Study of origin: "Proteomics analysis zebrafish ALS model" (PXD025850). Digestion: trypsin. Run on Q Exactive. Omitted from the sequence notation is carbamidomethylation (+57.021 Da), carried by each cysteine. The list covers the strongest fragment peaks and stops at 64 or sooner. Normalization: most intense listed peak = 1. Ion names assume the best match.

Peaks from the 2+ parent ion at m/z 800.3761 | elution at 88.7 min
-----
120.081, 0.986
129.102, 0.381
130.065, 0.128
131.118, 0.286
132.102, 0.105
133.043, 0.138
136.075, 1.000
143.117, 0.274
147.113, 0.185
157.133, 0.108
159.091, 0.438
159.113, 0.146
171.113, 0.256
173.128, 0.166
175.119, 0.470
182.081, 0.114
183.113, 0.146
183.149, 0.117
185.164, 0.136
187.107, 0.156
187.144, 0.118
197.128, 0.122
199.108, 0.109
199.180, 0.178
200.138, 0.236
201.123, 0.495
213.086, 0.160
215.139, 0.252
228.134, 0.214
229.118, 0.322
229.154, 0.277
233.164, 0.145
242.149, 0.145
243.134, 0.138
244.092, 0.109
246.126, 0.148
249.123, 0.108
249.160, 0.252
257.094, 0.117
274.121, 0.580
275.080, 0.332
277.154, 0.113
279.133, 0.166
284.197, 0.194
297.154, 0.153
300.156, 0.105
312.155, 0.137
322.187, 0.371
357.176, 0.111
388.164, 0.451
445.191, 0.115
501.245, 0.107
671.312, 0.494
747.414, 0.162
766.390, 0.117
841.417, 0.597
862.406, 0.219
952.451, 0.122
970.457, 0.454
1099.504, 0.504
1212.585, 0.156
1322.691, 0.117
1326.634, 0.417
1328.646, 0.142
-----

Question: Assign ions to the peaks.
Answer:
* 120.081 = imm. F
* 133.043 = imm. C(cam)
* 136.075 = imm. Y
* 143.117 = int. GI-28
* 171.113 = int. GI
* 175.119 = y1
* 200.138 = int. NL-28
* 215.139 = int. LE-28
* 228.134 = int. NL
* 243.134 = int. LE
* 246.126 = a2
* 274.121 = b2
* 275.080 = int. CN
* 300.156 = int. EGI
* 322.187 = y2
* 357.176 = int. NLE
* 388.164 = b3
* 501.245 = b4
* 671.312 = y5
* 766.390 = y6-18
* 841.417 = y7
* 952.451 = y8-18
* 970.457 = y8
* 1099.504 = y9
* 1212.585 = y10
* 1326.634 = y11

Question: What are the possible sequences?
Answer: ICNLEEGIGYEFR
Match probability: 99%

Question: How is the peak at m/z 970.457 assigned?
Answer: m/z 970.457 corresponds to y8, i.e. the last 8 residues (EGIGYEFR), charge 1+.

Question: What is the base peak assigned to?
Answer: Identity of m/z 136.075: imm. Y - the immonium ion of tyrosine.